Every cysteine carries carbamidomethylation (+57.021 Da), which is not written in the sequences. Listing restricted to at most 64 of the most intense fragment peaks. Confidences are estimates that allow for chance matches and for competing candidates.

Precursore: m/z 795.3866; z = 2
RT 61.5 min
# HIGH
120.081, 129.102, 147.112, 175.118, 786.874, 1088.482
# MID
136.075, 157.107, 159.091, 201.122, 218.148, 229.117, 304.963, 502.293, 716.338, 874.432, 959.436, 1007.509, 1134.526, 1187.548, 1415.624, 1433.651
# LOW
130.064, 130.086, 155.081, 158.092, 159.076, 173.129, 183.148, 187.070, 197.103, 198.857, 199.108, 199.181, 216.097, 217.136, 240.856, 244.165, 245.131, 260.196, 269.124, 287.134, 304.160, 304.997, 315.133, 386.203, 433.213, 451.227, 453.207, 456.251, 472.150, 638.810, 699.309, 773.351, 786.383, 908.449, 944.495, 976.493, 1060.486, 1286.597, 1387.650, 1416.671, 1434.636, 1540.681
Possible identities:
  RGLEMEGWEVVER	firm, 99%
Modifications: none
Theoretical neutral mass: 1588.7668 Da
Organism: Mus musculus
Fragment assignments: y1 175.118, y2 304.160, y4 502.293, y7 874.432, y9 1134.526, y12 1433.651, b4 456.251, b6 716.338, b7 773.351, b8 959.436, b9 1088.482, b10 1187.548, b11 1286.597, y1-H2O 157.107, y1-NH3 158.092, y2-NH3 287.134, y3-NH3 386.203, y12-NH3 1416.671, b2-NH3 197.103, b6-NH3 699.309, a9 1060.486, precursor-H2O²⁺ 786.383, precursor-NH3²⁺ 786.874, EG-CO internal 159.076, EG internal 187.070, EV-CO internal 201.122, EV internal 229.117, immonium W 159.091

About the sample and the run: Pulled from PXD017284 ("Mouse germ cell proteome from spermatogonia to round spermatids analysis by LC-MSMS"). The biological material was derived from Mus musculus. Recorded for this sample: material: male germ cells; fraction: fraction 1. Protease for the digest: trypsin. The measurements used Q Exactive HF as the mass spectrometer and HCD for fragmentation.